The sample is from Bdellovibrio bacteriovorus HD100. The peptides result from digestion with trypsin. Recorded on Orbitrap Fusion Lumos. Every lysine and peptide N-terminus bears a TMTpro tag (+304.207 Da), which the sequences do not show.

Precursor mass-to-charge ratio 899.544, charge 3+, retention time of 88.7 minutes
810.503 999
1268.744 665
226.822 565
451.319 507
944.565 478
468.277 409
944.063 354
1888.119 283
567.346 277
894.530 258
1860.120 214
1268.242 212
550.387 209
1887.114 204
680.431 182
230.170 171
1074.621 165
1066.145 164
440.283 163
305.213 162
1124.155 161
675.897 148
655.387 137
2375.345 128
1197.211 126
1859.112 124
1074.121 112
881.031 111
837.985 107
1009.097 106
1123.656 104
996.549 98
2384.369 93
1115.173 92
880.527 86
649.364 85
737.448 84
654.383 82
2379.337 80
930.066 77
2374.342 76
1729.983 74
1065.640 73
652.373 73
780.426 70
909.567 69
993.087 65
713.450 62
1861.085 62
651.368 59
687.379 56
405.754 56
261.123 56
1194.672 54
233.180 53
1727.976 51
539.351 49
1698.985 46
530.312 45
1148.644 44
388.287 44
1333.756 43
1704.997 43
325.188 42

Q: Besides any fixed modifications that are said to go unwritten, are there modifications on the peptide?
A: None.

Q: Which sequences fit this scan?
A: YVLGMQVVRPLNLVPYVK
Confidence in the match: 99%

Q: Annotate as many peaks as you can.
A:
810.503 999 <y4>
1268.744 665 <unassigned>
226.822 565 <unassigned>
451.319 507 <y1>
944.565 478 <b14 2+ iso1>
468.277 409 <b1>
944.063 354 <b14 2+>
1888.119 283 <b14 iso1>
567.346 277 <b2>
894.530 258 <b13 2+>
1860.120 214 <a14 iso1>
1268.242 212 <unassigned>
550.387 209 <y2>
1887.114 204 <b14>
680.431 182 <b3>
230.170 171 <unassigned>
1074.621 165 <b16 2+ iso1>
1066.145 164 <y16 2+ iso1>
440.283 163 <a1>
305.213 162 <whole tag>
1124.155 161 <b17 2+ iso1>
675.897 148 <b9 2+>
655.387 137 <unassigned>
2375.345 128 <unassigned>
1197.211 126 <unassigned>
1859.112 124 <a14>
1074.121 112 <b16 2+>
881.031 111 <unassigned>
837.985 107 <b12 2+>
1009.097 106 <y15 2+>
1123.656 104 <b17 2+>
996.549 98 <b6>
2384.369 93 <unassigned>
1115.173 92 <y17 2+>
880.527 86 <unassigned>
649.364 85 <unassigned>
737.448 84 <b4>
654.383 82 <unassigned>
2379.337 80 <unassigned>
930.066 77 <unassigned>
2374.342 76 <unassigned>
1729.983 74 <unassigned>
1065.640 73 <y16 2+>
652.373 73 <unassigned>
780.426 70 <unassigned>
909.567 69 <y5>
993.087 65 <unassigned>
713.450 62 <y3>
1861.085 62 <unassigned>
651.368 59 <unassigned>
687.379 56 <unassigned>
405.754 56 <y4 2+>
261.123 56 <internal-PY>
1194.672 54 <unassigned>
233.180 53 <unassigned>
1727.976 51 <unassigned>
539.351 49 <a2>
1698.985 46 <unassigned>
530.312 45 <unassigned>
1148.644 44 <unassigned>
388.287 44 <unassigned>
1333.756 43 <b9-NH3>
1704.997 43 <unassigned>
325.188 42 <internal-PLN>

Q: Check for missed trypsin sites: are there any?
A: Missed cleavages: none.